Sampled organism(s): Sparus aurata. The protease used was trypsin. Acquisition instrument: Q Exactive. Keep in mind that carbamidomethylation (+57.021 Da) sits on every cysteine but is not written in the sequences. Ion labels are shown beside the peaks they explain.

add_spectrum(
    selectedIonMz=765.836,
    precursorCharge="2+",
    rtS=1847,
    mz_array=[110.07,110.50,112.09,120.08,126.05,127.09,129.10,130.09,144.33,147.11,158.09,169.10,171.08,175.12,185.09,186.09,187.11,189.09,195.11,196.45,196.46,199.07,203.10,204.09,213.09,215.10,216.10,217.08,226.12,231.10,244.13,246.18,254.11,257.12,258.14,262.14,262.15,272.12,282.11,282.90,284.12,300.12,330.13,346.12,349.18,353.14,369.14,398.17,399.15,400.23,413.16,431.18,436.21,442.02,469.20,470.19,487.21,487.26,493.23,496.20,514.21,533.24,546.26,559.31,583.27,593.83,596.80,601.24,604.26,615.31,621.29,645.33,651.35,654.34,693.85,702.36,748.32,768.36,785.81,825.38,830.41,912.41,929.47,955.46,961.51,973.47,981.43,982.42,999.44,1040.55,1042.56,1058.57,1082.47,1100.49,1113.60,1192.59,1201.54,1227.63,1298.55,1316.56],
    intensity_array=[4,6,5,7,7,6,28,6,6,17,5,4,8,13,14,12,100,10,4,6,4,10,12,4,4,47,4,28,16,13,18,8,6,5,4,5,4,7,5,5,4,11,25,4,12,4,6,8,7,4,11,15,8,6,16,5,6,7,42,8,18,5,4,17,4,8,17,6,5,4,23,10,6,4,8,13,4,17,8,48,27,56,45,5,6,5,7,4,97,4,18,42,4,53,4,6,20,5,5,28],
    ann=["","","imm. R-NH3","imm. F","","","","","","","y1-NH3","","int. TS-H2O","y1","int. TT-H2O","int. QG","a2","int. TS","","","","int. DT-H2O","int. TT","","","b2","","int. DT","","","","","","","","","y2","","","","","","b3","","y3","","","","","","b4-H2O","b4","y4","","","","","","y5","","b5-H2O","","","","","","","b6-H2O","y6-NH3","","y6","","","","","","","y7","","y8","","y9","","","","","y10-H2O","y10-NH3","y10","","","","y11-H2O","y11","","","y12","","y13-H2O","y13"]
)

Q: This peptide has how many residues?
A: Its length is 15 residues.

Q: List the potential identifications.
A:
1. DVDTTSSGFQGSSSR 99%
Apparently also in the isolation window: ETANAIVSQQSPQR/2 at m/z 764.89, with b2 231.10, y3 400.23, b5 487.21, y4 487.26, y7 830.41, y8 929.47, y9 1042.56, y10 1113.60, y11 1227.63